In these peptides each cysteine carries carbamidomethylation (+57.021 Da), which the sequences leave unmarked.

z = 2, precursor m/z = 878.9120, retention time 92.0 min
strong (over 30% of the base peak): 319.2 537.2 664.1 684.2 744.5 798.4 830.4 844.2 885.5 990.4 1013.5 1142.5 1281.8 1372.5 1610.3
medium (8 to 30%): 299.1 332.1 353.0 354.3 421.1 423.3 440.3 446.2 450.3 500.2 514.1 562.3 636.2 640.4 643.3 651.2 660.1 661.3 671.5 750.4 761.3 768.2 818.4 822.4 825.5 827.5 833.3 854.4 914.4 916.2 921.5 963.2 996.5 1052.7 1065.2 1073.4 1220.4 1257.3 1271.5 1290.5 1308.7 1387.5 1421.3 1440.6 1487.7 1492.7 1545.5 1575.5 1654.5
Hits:
  LVATDDEQSNFSMATK: very high, 99%
Monoisotopic mass: 1755.7985 Da | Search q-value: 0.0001
Peak annotations:
y3	319.2
y4	450.3
b5	500.2
y5	537.2
y6	684.2
b7	744.5
y7	798.4
y15++	822.4
b8-H2O	854.4
y8	885.5
y9-NH3	996.5
y9	1013.5
b10	1073.4
y10	1142.5
b11	1220.4
y11	1257.3
b12-NH3	1290.5
y12	1372.5
b14-NH3	1492.7

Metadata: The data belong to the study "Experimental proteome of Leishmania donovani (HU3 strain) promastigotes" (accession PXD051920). Organism: Leishmania donovani. Experimental condition: strain: HU3; material: promastigote cells; time: mid-logarithmic growth phase; medium: RPMI with 10% fetal bovine serum and hemin. The proteins had been digested by trypsin. The mass spectrometer used for acquisition was LTQ Orbitrap Velos. Fragment masses are of low resolution, good to about 0.5 m/z.